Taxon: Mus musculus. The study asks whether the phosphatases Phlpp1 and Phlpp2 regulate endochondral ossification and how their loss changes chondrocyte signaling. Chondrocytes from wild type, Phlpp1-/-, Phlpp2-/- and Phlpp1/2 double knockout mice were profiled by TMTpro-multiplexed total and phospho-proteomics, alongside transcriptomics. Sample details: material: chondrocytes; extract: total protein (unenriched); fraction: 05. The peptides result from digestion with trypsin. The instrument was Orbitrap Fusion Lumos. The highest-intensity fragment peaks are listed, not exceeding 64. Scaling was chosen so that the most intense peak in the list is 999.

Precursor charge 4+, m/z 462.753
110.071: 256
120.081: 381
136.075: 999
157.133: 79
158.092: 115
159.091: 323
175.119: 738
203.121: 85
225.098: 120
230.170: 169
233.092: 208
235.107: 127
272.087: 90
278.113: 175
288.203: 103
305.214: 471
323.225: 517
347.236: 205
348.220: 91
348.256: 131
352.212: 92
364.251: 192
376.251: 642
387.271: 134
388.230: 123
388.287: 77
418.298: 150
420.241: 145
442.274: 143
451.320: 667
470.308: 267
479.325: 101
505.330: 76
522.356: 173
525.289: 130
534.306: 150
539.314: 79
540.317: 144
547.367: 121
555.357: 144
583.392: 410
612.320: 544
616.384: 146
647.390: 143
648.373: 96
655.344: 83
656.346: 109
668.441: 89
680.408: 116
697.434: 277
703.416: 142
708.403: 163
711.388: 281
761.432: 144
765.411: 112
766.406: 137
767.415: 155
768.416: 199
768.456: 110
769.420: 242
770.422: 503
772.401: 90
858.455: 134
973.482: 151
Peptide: [+304.2071]-LSQELDFVSHNVR - 99%
Modifications: a TMTpro tag on the N-terminus
Elemental formula: C75[13C]7H131N21[15N]2O25
Calculated monoisotopic mass: 1846.9862 Da
Share of listed intensity explained: 26%
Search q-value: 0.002
Protein: Nucleobindin-1 (Nucb1, Q02819)
Residues: 84-96
Taxon: Mus musculus
Observed mass: 1846.983 Da
Residues the ladder does not order: Q3-L5, N11-V12
Assignments: y(1) 175.119 | y(3) 388.230 | y(4) 525.289 | y(5) 612.320 | y(6) 711.388 | y(7) 858.455 | y(8) 973.482 | b(1) 418.298 | b(2) 505.330 | y(1)-NH3 158.092 | imm H 110.071 | imm F 120.081 | intact tag 305.214